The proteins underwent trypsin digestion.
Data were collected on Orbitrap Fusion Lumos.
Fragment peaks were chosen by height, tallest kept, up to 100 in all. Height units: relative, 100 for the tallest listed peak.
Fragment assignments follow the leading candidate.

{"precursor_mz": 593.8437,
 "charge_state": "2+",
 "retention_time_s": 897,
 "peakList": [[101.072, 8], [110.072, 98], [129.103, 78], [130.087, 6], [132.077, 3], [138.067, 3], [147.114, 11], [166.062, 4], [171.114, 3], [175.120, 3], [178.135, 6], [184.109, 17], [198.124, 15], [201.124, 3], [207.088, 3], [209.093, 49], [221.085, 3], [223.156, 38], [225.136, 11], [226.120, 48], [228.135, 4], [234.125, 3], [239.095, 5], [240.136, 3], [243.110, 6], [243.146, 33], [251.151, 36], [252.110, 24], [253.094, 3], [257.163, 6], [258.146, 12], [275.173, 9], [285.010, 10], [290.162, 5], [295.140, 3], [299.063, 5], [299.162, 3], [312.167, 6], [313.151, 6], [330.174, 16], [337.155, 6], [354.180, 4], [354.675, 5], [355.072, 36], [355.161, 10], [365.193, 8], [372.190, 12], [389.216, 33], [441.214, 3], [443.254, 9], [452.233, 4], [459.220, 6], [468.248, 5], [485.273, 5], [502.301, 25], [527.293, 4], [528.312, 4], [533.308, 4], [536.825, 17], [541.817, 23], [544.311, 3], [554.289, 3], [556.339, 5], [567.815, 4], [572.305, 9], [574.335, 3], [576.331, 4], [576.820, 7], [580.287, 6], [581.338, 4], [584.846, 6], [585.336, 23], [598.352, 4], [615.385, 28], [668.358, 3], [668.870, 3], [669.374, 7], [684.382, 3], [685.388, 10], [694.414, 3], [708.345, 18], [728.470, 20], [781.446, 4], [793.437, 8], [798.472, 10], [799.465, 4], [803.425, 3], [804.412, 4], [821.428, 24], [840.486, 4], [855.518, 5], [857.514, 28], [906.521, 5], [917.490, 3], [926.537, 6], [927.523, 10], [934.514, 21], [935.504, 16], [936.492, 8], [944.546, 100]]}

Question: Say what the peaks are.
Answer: 147.114 is y1 +K, 275.173 is y2 +Q, 389.216 is y3 +N, 502.301 is y4 +L, 615.385 is y5 +L, 728.470 is y6 +I, 857.514 is y7 +E, 944.546 is y8 +S, 536.825 is y9++ +K, 243.146 is b2 +NK, 459.220 is b4 +SE, 572.305 is b5 +I, 685.388 is b6 +L, 798.472 is b7 +L, 129.103 is y1-H2O, 130.087 is y1-NH3, 257.163 is y2-H2O, 258.146 is y2-NH3, 372.190 is y3-NH3, 485.273 is y4-NH3, 840.486 is y7-NH3, 926.537 is y8-H2O, 927.523 is y8-NH3, 528.312 is y9-NH3++, 225.136 is b2-H2O, 226.120 is b2-NH3, 312.167 is b3-H2O, 313.151 is b3-NH3, 441.214 is b4-H2O, 781.446 is b7-NH3, 544.311 is a5, 584.846 is prec-H2O++, 585.336 is prec-NH3++, 228.135 is internal-LN, 243.110 is internal-NQ, 443.254 is internal-SEIL, 101.072 is immonium Q

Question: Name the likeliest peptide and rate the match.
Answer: NKSEILLNQK
Conf.: confident, 99%

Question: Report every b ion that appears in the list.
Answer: b2, b4, b5, b6 and b7.